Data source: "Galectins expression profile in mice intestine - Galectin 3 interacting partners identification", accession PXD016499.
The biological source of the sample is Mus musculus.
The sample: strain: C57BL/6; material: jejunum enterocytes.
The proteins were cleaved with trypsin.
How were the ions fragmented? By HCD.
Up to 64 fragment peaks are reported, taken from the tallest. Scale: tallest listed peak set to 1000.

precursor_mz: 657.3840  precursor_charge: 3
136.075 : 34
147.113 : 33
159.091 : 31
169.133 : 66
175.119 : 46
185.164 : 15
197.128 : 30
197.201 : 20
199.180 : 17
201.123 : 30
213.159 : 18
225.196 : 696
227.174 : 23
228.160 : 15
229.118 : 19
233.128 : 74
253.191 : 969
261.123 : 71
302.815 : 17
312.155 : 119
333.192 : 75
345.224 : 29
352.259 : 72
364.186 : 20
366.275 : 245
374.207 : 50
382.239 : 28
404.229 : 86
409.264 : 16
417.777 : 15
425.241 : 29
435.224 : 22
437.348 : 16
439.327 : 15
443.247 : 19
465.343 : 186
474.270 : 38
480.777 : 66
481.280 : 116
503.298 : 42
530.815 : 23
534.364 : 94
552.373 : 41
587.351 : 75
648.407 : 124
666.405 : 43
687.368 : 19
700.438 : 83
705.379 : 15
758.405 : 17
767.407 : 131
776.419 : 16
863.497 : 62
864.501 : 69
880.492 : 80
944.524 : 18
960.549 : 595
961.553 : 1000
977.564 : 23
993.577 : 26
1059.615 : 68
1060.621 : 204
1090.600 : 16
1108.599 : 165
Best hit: [Delta:H(2)C(2)]-LLIVSNPVDILTYVAWK (90%)
Mods: an acetaldehyde adduct on the N-terminus
Theoretical neutral mass: 1969.1288 Da
Precursor error: +0.7 ppm
Bond coverage: 12 of 16
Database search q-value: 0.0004
Taxon: Mus musculus
Neutral mass: 1969.130 Da
Ions assigned: y1 = 147.113, y2 = 333.192, y3 = 404.229, y4 = 503.298, y6 = 767.407, y7 = 880.492, y8 = 993.577, y9 = 1108.599, b2 = 253.191, b3 = 366.275, b4 = 465.343, b5 = 552.373, b9 = 977.564, y9-H2O = 1090.600, b5-H2O = 534.364, b6-H2O = 648.407, a2 = 225.196, a4 = 437.348, int. PV-CO = 169.133, int. IV-CO = 185.164, int. PV = 197.128, int. LI-CO = 199.180, int. DI-CO = 201.123, int. IV = 213.159, int. LI = 227.174, int. DI = 229.118, int. PVD = 312.155, int. TYV = 364.186, int. PVDI = 425.241, int. TYVA = 435.224, int. DILT = 443.247, imm. Y = 136.075, imm. W = 159.091